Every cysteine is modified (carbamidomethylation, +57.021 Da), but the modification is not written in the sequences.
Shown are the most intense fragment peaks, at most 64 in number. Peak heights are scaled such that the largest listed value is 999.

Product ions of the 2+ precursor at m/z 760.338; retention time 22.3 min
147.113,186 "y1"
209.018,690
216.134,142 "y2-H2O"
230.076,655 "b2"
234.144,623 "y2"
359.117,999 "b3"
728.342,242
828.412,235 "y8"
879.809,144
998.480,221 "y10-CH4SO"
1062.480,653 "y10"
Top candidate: NDEVSM[Oxidation]GHEATVSK
Assignment confidence: 0.90
Formula: C60H98N18O26S
Theoretical neutral mass: 1518.6620 Da
Matched intensity: 78%
Bonds covered: 6 of 13
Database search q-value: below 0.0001
Protein match: Fe-S cluster assembly protein SufB (RAM_14380, A0A9R0U827)
Position in protein: 413-426
Organism: Amycolatopsis mediterranei
Observed mass: 1518.661 Da
Stretches of unproven order: N1-D2, S5-M6, G7-V12

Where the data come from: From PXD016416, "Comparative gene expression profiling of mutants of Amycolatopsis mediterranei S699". This one is from Amycolatopsis mediterranei S699. Experimental condition: material: cells. The digestion used trypsin. Measured on Q Exactive.